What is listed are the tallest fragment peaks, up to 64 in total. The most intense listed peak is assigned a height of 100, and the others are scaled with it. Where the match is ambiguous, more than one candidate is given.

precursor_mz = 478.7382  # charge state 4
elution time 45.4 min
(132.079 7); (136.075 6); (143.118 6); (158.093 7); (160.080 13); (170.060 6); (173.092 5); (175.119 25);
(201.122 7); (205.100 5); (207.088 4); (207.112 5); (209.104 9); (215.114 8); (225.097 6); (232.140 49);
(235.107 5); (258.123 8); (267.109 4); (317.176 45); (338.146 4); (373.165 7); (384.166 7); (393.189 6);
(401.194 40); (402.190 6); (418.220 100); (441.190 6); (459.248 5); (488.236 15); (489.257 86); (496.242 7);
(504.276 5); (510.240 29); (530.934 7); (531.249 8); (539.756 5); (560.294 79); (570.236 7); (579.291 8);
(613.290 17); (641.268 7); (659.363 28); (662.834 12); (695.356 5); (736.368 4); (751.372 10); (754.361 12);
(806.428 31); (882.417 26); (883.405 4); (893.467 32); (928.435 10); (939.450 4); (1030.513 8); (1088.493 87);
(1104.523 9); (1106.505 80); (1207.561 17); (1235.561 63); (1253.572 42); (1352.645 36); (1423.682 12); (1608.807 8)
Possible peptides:
1. MTAHEALQHSFVAAWGR - 99%
Mods: none
Elemental formula: C85H126N26O23S
Precursor error: +1.4 ppm
Bond coverage: 14 of 16
Taxon: Sordaria macrospora
Neutral mass: 1910.924 Da
Residues whose order the peaks leave open: M1-A3
Ion assignments: 175.119 [y1], 232.140 [y2], 418.220 [y3], 489.257 [y4], 560.294 [y5], 659.363 [y6], 806.428 [y7], 893.467 [y8], 1030.513 [y9], 736.368 [y13++], 1608.807 [y14], 441.190 [b4], 570.236 [b5], 641.268 [b6], 754.361 [b7], 882.417 [b8], 510.240 [b9++], 1106.505 [b10], 1253.572 [b11], 1352.645 [b12], 1423.682 [b13], 158.093 [y1-NH3], 215.114 [y2-NH3], 401.194 [y3-NH3], 1088.493 [b10-H2O], 1235.561 [b11-H2O], 205.100 [a2], 173.092 [int. TA], 207.088 [int. HS-H2O], 207.112 [int. SF-CO], 209.104 [int. AH], 225.097 [int. HS], 235.107 [int. SF], 258.123 [int. AW], 267.109 [int. HE], 338.146 [int. AHE]

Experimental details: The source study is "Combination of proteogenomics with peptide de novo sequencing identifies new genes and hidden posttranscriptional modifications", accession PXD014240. The sample was obtained from Sordaria macrospora. Experimental condition: strain: R19027 (wild type); genotype: wild type; genome: PRJNA391581; material: mycelium; time: 7 days; medium: BMM liquid medium; method: trypsin digestion, pH 8. Protein cleavage by trypsin.